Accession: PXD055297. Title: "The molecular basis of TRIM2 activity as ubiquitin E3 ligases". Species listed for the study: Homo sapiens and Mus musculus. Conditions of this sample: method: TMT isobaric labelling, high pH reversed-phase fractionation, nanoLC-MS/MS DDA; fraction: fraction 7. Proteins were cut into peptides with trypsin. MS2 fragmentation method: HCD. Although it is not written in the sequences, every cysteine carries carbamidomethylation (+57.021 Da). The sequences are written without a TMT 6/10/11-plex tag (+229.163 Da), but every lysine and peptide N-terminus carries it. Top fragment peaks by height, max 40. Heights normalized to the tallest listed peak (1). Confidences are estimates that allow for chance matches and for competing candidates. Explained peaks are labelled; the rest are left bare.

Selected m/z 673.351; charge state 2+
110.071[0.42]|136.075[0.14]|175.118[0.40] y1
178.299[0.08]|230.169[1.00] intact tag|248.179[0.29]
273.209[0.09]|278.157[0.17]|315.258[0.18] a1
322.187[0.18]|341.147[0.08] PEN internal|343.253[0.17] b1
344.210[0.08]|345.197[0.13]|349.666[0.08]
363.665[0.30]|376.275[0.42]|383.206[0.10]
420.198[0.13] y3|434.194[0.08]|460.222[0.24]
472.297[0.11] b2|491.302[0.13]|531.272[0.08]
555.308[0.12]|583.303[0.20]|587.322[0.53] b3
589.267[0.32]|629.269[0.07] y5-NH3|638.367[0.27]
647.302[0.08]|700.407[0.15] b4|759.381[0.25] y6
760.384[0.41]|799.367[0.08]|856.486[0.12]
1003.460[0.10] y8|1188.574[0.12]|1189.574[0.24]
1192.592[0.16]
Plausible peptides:
1. LEDLPENMR: almost certain
PTMs: only the fixed ones
Formula: C54[13C]4H97N14[15N]O19S
Theoretical neutral mass: 1344.6910 Da
Share of listed intensity explained: 38%
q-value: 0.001
Measured neutral mass: 1344.687 Da